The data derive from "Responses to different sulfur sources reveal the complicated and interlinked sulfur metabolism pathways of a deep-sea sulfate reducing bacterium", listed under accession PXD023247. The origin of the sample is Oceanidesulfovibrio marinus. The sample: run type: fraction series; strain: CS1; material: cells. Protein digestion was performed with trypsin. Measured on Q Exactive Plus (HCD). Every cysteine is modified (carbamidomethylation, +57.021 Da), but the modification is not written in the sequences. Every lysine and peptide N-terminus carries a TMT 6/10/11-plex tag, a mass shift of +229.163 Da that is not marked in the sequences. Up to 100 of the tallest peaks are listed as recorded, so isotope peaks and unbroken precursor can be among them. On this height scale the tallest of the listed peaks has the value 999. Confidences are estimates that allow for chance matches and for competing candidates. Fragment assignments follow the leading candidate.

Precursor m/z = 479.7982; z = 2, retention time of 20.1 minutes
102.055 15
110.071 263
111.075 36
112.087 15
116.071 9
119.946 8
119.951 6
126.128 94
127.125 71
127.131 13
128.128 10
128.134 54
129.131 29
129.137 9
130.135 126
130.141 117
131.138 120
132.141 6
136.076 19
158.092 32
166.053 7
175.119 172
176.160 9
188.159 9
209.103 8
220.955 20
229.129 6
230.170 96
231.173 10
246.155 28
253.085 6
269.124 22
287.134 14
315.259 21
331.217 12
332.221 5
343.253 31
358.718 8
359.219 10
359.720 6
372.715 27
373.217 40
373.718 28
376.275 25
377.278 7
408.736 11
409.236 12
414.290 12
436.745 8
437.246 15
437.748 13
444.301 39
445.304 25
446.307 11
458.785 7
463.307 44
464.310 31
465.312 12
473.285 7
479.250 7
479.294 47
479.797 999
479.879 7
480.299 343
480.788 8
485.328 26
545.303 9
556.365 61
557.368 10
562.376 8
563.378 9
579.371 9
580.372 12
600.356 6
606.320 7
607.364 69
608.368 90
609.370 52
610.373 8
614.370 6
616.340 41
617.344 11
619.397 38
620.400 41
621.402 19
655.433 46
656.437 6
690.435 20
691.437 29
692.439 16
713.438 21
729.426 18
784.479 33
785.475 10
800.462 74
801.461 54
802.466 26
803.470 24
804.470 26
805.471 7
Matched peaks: y1 (175.119); y5 (545.303); y6 (616.340); b1 (343.253); b2 (414.290); b3 (485.328); b4 (556.365); b5 (655.433); b6 (784.479); y1-NH3 (158.092); y2-NH3 (287.134); a1 (315.259); precursor^2 (479.797); E immonium (102.055); R-NH3 immonium (112.087); cleaved tag (230.170); reporter ion (126.128); reporter ion (127.125); reporter ion (127.131); reporter ion (128.128); reporter ion (128.134); reporter ion (129.131); reporter ion (129.137); reporter ion (130.135); reporter ion (130.141); reporter ion (131.138); reporter ion M+1 (132.141); cleaved tag M+1 (231.173); precursor^2 M+1 (480.299); b4 M+1 (557.368); y6 M+1 (617.344); b5 M+1 (656.437); b6 M+1 (785.475)
Best match: IAAAVER, probability 0.45 or LAAAVER, probability 0.45
The sequence fits with Ile and with Leu.
Neutral mass: 957.582 Da
Further peaks fit a co-eluting peptide: TLYHAGVSK [z=3] - y1 (376.275); b2 (444.301); y2 (463.307); y3 (562.376); b3 (607.364); y4 (619.397); y5 (690.435)